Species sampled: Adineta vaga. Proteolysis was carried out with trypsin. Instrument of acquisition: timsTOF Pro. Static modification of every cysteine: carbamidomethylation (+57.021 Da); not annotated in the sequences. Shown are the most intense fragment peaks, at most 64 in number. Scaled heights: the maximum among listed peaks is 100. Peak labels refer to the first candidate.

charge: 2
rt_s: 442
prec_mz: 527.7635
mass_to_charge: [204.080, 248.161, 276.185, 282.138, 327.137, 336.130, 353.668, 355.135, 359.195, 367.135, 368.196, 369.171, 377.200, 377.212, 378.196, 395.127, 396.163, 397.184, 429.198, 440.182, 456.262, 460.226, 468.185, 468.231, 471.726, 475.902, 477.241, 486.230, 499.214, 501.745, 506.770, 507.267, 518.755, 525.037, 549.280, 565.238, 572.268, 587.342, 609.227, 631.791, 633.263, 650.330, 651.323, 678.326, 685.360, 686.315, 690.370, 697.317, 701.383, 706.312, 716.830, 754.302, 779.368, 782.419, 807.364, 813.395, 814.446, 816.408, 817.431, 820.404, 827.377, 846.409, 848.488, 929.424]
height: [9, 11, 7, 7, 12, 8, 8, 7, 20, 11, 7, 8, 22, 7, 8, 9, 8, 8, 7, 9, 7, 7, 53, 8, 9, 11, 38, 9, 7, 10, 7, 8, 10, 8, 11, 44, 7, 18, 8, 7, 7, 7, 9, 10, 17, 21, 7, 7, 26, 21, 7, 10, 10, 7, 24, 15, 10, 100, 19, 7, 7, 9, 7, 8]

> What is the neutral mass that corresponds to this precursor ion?
Using (m/z − 1.00728) × 2, the mass is 1053.512 Da.

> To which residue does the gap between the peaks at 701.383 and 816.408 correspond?
They sit 115.025 apart, and that matches aspartate (D) (residue mass 115.027).

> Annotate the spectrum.
y2 = 248.161, b3-H2O = 336.130, y3-H2O = 359.195, internal HDN = 367.135, y3 = 377.200, b4 = 468.185, y8-H2O++ = 468.231, y8++ = 477.241, parent-H2O++ = 518.755, b5 = 565.238, y5 = 587.342, a6 = 650.330, b6 = 678.326, y6 = 701.383, a7 = 779.368, b7 = 807.364, y7 = 816.408

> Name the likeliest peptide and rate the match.
1. THDNPLETK (very strong, 99%)

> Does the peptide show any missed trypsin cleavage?
No missed sites.

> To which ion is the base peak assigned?
m/z 816.408 is identified as y7, representing the last 7 residues (DNPLETK), charge 1+.

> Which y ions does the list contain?
y2, y3, y5, y6, y7 and y8.